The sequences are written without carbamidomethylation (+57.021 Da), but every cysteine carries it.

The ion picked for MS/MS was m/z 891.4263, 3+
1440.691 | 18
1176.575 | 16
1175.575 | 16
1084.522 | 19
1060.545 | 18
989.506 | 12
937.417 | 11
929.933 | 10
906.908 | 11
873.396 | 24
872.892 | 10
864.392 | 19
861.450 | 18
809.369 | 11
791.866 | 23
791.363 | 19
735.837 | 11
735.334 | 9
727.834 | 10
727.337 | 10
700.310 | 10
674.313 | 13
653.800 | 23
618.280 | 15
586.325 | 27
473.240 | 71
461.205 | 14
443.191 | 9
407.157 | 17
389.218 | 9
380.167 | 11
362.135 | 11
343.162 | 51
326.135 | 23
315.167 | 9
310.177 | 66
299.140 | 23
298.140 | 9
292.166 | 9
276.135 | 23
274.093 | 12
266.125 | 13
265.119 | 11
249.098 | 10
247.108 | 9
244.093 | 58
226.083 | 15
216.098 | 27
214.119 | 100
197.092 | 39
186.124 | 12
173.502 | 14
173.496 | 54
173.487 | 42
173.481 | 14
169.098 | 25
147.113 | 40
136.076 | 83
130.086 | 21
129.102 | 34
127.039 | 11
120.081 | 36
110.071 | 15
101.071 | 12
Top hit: VNEYSFLNHQHQDAGAFQIYYK
Estimated confidence: near certain, 99%
Other contenders: -
Modified residues: none; Calculated mass: 2671.2455 Da; Mass error: +4.3 ppm; Share of listed intensity explained: 64%; Bonds covered: 11 of 21; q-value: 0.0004; Observed mass: 2671.257 Da
Interpreted peaks: 147.113 is y1, 310.177 is y2, 473.240 is y3, 586.325 is y4, 861.450 is y6, 989.506 is y8, 1060.545 is y9, 1175.575 is y10, 1440.691 is y12, 214.119 is b2, 343.162 is b3, 129.102 is y1-H2O, 130.086 is y1-NH3, 292.166 is y2-H2O, 197.092 is b2-NH3, 326.135 is b3-NH3, 186.124 is a2, 315.167 is a3, 216.098 is internal-NE-CO, 226.083 is internal-NE-H2O, 244.093 is internal-NE, 266.125 is internal-HQ, 276.135 is internal-FQ, 380.167 is internal-NHQ, 389.218 is internal-FQI, 407.157 is internal-NEY, 101.071 is imm(Q), 110.071 is imm(H), 120.081 is imm(F), 136.076 is imm(Y), 1176.575 is y10 13C

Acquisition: Digestion enzyme: trypsin. Data were collected with HCD fragmentation on Orbitrap Fusion.